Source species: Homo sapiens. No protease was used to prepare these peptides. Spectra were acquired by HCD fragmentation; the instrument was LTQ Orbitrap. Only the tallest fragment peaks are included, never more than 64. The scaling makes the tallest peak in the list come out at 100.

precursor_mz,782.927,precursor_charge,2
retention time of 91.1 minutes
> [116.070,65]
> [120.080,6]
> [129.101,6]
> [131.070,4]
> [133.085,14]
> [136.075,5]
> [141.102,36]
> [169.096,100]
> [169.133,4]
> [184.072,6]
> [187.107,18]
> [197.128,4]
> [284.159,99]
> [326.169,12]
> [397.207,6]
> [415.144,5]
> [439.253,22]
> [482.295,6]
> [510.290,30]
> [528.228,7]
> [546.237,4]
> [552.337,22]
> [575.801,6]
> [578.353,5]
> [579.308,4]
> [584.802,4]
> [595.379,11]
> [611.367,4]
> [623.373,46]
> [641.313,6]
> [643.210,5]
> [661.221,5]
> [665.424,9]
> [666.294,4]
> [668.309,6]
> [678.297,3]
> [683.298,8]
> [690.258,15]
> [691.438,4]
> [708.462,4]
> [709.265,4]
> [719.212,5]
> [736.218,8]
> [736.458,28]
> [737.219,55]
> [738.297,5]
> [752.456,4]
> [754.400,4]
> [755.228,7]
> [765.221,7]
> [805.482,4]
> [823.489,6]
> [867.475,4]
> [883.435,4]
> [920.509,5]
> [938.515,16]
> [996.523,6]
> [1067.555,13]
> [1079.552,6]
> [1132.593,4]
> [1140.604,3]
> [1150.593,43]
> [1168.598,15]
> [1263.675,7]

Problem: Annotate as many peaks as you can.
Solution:
y1 116.070
y2 187.107
y3 284.159
b2 169.096
b4 397.207
b5 510.290
b6 623.373
b7 736.458
b8 823.489
b9 938.515
b10 1067.555
b11 1168.598
b8-H2O 805.482
b9-H2O 920.509
b11-H2O 1150.593
b12-H2O 1263.675
a2 141.102
a5 482.295
a6 595.379
a7 708.462
a11 1140.604
int(PV-CO) 169.133
int(PV) 197.128
int(PVE) 326.169
int(PVEL) 439.253
int(PVELI) 552.337
int(PVELIL) 665.424

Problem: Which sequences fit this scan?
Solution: APVELILSDETLPAP [high, 99%]

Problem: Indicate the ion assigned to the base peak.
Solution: Ion b2 is the peak at m/z 169.096: the first 2 residues (AP), charge 1+.

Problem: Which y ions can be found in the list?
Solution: y1, y2 and y3.

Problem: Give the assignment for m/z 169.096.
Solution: It is b2 at m/z 169.096: the first 2 residues (AP), charge 1+.